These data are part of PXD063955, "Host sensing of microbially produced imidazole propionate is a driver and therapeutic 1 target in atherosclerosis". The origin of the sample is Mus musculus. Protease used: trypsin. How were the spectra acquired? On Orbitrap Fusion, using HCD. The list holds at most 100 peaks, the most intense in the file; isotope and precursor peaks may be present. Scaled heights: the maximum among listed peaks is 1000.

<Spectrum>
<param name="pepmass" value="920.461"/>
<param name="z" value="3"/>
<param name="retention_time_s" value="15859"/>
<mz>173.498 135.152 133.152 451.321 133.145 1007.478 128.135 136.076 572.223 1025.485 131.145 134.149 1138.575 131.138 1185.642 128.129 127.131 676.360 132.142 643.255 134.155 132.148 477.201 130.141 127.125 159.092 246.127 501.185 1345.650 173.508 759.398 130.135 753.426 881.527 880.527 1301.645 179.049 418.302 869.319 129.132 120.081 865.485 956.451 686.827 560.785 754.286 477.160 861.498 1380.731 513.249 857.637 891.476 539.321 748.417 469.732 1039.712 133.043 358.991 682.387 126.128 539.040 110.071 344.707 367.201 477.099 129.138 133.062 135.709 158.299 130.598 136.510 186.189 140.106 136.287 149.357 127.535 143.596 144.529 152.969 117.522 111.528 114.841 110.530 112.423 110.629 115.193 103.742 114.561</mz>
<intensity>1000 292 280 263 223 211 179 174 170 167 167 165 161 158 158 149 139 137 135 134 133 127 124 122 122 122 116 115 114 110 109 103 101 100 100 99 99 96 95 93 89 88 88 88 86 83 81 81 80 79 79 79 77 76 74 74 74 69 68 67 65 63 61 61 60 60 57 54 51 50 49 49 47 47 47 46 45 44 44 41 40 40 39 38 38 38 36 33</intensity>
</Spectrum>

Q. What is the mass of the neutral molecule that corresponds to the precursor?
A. 2758.361 Da. Working: subtract the proton mass 1.00728 from the m/z, then multiply by 3.

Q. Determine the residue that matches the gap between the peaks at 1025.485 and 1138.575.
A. Here the gap is 113.090, a match for leucine or isoleucine (L/I) with its residue mass of 113.084.

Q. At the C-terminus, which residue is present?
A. Lysine, K.

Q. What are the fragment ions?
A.
451.321	y1 +K[+304.2071]
682.387	y3 +C[+57.0215]A
753.426	y4 +A
1185.642	y8
1345.650	y9 +C[+57.0215]
676.360	b4
1025.485	b7 +FDS
1138.575	b8 +I
1301.645	b9 +Y
1007.478	b7-H2O
120.081	imm. F
133.043	imm. C(cam)
136.076	imm. Y
126.128	tag reporter
127.125	tag reporter
127.131	tag reporter
128.129	tag reporter
128.135	tag reporter
129.132	tag reporter
129.138	tag reporter
130.135	tag reporter
130.141	tag reporter
131.138	tag reporter
131.145	tag reporter
132.142	tag reporter
132.148	tag reporter
133.145	tag reporter
133.152	tag reporter
134.149	tag reporter
134.155	tag reporter
135.152	tag reporter

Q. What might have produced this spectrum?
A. [+304.2071]-EGANFDSIYIC[+57.0215]PSTFAC[+57.0215]AK[+304.2071] - 0.99

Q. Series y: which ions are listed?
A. y1, y3, y4, y8 and y9.

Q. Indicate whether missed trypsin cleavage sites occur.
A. Missed cleavages: none.

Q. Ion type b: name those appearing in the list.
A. b4, b7, b8 and b9.

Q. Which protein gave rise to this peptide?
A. Protein deacetylase HDAC6 (Hdac6, Q9Z2V5), residues 561 to 579.